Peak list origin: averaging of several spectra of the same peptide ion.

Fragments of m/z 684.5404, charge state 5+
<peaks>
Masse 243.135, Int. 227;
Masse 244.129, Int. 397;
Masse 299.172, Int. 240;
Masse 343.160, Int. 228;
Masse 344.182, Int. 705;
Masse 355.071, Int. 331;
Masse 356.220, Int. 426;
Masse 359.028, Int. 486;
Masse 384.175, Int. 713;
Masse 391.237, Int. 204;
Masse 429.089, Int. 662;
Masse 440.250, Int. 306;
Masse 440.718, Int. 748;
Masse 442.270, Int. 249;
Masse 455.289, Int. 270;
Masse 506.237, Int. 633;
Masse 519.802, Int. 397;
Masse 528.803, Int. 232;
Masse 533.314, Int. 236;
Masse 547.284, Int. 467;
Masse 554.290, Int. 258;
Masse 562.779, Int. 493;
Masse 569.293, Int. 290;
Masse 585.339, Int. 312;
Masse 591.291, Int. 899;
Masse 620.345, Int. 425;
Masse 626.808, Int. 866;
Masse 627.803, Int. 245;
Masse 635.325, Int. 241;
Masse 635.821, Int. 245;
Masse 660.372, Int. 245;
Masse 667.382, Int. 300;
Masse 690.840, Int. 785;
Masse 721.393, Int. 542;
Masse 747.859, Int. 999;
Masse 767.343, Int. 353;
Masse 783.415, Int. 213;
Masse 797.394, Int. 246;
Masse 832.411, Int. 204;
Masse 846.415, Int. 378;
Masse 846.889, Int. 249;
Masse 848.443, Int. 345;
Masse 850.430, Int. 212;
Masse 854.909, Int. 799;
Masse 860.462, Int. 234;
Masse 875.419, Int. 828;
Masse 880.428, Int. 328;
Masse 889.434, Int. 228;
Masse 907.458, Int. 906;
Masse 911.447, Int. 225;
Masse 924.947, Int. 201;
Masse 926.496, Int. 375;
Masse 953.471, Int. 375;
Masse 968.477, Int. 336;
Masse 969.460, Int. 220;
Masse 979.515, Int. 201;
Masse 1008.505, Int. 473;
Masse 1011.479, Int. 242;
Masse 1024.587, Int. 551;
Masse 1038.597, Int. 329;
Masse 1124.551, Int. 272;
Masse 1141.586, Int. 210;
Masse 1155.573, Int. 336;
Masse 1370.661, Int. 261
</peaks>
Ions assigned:
- y3 +MLK, 391.237
- y5 +AA, 533.314
- y6 +S, 620.345
- y7 +T, 721.393
- y8 +E, 850.430
- y9 +G, 907.458
- y10 +T, 1008.505
- y11 +F, 1155.573
- y14 +SGA, 1370.661
- b7, 767.343
- b7++, 384.175
- b8 +I, 880.428
- b8++, 440.718
- b9 +M, 1011.479
- b9++, 506.237
- b10 +L, 1124.551
- b10++, 562.779
- b11++ +G, 591.291
- b12++ +A, 626.808
- b13++ +Q, 690.840
- b14++ +N, 747.859
- b15++ +V, 797.394
- b16++ +D, 854.909
- b17++ +L, 911.447
- b18++ +N, 968.477
- internal DLN, 343.160
Match: REAEGSHIMLGAQNVDLNLSGAFTGETSAAMLK
Certainty: 0.99
Modified residues: none; Chemical formula: C144H236N42O50S2; Theoretical neutral mass: 3417.6657 Da; Matched intensity: 50%; Cleavages seen: 21 of 32

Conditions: The analysed material came from Escherichia coli. How were the ions fragmented? By HCD.